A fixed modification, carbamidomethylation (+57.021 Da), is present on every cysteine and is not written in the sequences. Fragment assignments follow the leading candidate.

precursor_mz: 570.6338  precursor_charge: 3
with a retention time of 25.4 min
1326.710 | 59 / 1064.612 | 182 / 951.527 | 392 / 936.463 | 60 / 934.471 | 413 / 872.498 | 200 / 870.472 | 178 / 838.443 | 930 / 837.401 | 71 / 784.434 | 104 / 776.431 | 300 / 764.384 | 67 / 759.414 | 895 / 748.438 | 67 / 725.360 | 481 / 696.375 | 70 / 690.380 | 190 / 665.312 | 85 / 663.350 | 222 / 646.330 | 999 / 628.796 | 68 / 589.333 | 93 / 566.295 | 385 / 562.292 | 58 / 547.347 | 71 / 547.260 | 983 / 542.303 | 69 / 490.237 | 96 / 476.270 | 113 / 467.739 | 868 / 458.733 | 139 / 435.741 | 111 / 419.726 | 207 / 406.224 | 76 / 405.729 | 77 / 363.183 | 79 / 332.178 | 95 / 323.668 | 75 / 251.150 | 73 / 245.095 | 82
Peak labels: 589.333 -> y5; 690.380 -> y6; 934.471 -> y8; 467.739 -> y8++; 251.150 -> b2; 566.295 -> b5; 663.350 -> b6; 332.178 -> b6++; 776.431 -> b7; 870.472 -> y8-CH4SO; 435.741 -> y8-CH4SO++; 458.733 -> y8-H2O++; 748.438 -> a7
Proposed sequence: IHSVEPIPM[Oxidation]TTIAER (very strong, 99%)
Molecular formula: C74H124N20O24S
Error: -1.3 ppm
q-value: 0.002
Neutral mass: 1708.880 Da

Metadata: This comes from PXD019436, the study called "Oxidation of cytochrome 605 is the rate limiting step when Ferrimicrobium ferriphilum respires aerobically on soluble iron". Sample source (organism): Ferrimicrobium acidiphilum DSM 19497. The proteins were cleaved with trypsin. Acquired on Orbitrap Fusion with HCD.